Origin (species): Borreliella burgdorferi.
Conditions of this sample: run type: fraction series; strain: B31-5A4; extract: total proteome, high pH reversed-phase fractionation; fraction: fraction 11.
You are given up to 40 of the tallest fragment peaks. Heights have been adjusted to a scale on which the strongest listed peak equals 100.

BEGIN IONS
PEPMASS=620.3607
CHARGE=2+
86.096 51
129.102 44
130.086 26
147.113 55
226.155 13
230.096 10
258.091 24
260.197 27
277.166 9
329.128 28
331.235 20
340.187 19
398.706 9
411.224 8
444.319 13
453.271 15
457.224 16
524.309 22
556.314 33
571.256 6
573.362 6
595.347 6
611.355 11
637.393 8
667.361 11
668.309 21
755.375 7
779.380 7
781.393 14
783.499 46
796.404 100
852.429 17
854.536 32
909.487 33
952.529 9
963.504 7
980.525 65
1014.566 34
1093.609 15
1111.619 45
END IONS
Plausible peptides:
* KPC[Carbamidomethyl]APLEIAIK, 0.99
Modified residues: carbamidomethylation on C3; Molecular formula: C56H98N14O15S; Mass error: +0.9 ppm; Cleavages seen: 9 of 10; Precursor neutral mass: 1238.707 Da; Order not shown by the fragments: P5-L6
Ions assigned: 86.096 = immonium L/I; 129.102 = y1-H2O; 130.086 = y1-NH3; 147.113 = y1; 226.155 = b2; 230.096 = internal-PC[Carbamidomethyl]-CO; 258.091 = internal-PC[Carbamidomethyl]; 260.197 = y2; 329.128 = internal-PC[Carbamidomethyl]A; 331.235 = y3; 340.187 = internal-PLE; 398.706 = b7++; 411.224 = internal-APLE; 444.319 = y4; 453.271 = internal-PLEI; 457.224 = b4; 524.309 = internal-PLEIA; 556.314 = y10++; 573.362 = y5; 611.355 = p-H2O++; 637.393 = internal-PLEIAI; 667.361 = b6; 668.309 = internal-PC[Carbamidomethyl]APLE; 779.380 = b7-NH3; 783.499 = y7; 796.404 = b7; 854.536 = y8; 909.487 = b8; 952.529 = a9; 963.504 = b9-NH3; 980.525 = b9; 1014.566 = y9; 1093.609 = b10; 1111.619 = y10